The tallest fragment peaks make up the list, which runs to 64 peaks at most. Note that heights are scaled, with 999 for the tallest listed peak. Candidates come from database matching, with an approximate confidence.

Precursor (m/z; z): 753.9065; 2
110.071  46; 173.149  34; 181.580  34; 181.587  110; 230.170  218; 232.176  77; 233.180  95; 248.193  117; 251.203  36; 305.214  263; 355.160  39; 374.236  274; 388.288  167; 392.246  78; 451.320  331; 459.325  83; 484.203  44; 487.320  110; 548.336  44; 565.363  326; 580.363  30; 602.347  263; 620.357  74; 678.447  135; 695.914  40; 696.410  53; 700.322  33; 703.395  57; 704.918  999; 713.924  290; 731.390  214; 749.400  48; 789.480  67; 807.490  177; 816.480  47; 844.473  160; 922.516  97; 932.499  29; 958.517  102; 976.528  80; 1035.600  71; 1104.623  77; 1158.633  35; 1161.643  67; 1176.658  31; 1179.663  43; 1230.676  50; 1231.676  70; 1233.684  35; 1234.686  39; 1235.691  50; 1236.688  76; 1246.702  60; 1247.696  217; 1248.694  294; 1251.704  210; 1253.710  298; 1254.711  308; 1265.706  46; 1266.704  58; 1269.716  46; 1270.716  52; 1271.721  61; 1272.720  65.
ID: (tmtpro)-S(ph)IDEINK(tmtpro)
Match probability: 0.99
Close rivals: none
PTMs: a TMTpro tag on the N-terminus, phosphorylation on S1 and a TMTpro tag on K7 | Formula: C50[13C]14H110N11[15N]4O23P | Calculated mass: 1505.7988 Da | Intensity explained: 43% | Bonds covered: 6 of 6 | Observed mass: 1505.798 Da
Annotated peaks:
305.214	tag ion
451.320	y1
487.320	b2-H3PO4
548.336	y2-NH3
565.363	y2
602.347	b3-H3PO4
678.447	y3
700.322	b3
704.918	parent-H3PO4²⁺
731.390	b4-H3PO4
789.480	y4-H2O
807.490	y4
844.473	b5-H3PO4
922.516	y5
958.517	b6-H3PO4
1035.600	y6

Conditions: Origin (species): Plasmodium falciparum 3D7. The study examines how stimulation loop phosphorylation (T695) and cGMP binding regulate the Plasmodium falciparum cGMP-dependent protein kinase PKG during egress. Schizonts from a PKG-GFP control line and rapamycin-treated T695A and T695E mutant lines were synchronised with compound 2, released for 15 minutes, and profiled by TMTpro 18-plex phosphoproteomics. All conditions are mixed in each run. Recorded for this sample: strain: 3D7; material: schizonts; treatment: compound 2 for 2 h then washout for 15 min; extract: phosphopeptides (SMOAC TiO2 and Fe-NTA), high pH reversed-phase fraction; tmt mix: PKG-GFP control, pkg T695A and pkg T695E lines (rapamycin treated), 3 biological x 2 technical replicates; fraction: 4. The proteins were cleaved with trypsin. Spectra from Orbitrap Eclipse, fragmentation method HCD.